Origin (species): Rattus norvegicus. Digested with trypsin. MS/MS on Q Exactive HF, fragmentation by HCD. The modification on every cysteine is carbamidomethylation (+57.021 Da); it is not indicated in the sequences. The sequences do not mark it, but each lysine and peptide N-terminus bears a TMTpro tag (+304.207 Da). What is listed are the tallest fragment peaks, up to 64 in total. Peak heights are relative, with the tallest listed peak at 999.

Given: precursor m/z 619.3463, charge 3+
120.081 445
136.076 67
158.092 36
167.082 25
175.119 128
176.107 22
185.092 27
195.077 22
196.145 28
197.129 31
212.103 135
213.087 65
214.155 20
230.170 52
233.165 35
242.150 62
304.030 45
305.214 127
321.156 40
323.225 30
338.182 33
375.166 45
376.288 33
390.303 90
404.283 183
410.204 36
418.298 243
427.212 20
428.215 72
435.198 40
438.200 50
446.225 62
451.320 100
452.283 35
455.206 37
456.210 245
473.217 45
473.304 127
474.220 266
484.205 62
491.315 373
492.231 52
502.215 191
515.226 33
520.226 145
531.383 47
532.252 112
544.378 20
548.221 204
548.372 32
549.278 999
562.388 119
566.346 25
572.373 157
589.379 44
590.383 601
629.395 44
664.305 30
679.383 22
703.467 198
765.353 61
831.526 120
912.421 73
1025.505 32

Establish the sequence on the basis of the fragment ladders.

The precursor is at m/z 619.3463, its charge is 3+, and its neutral mass is 1855.017 Da.

In the y series, reading runs from the C-terminus and begins at water plus a proton (19.018):
y1 175.119: +156.101 = R
y2 338.182: +163.063 = Y
y4 549.278: +211.096 = perhaps N + P (order unknown)
y5 664.305: +115.027 = D
y6 765.353: +101.048 = T
y7 912.421: +147.068 = F
y8 1025.505: +113.084 = L/I
End of the y ladder to MH+: 830.52 = a gap of unknown composition

The b ions, taken from the N-terminus, build up from a proton (1.007):
b1 404.283: +403.276 = V with the terminal +304.21
b2 491.315: +87.032 = S
b3 590.383: +99.068 = V
b4 703.467: +113.084 = L/I
b5 831.526: +128.059 = Q

Putting the steps together: VSVLQLFTD{211.096}YR. This is not a full sequence. Leu and Ile weigh the same, so both are written L.

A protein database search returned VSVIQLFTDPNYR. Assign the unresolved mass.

PN weighs 211.096, for the gap of 211.096.
Total: 1855.016 Da calculated, 1855.017 Da from the precursor.

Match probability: 0.99
Peaks accounted for:
y1	175.119
y2	338.182
y4	549.278
y5	664.305
y6	765.353
y7	912.421
y8	1025.505
b1	404.283
b2	491.315
b3	590.383
b4	703.467
b5	831.526
y1-NH3	158.092
y2-NH3	321.156
y3-NH3	435.198
y4-NH3	532.252
b2-H2O	473.304
b3-H2O	572.373
a1	376.288
a3	562.388
int DP-CO	185.092
int PN	212.103
int DP	213.087
int IQ-CO	214.155
int IQ	242.150
int PNY	375.166
immonium F	120.081
immonium Y	136.076
tag ion	305.214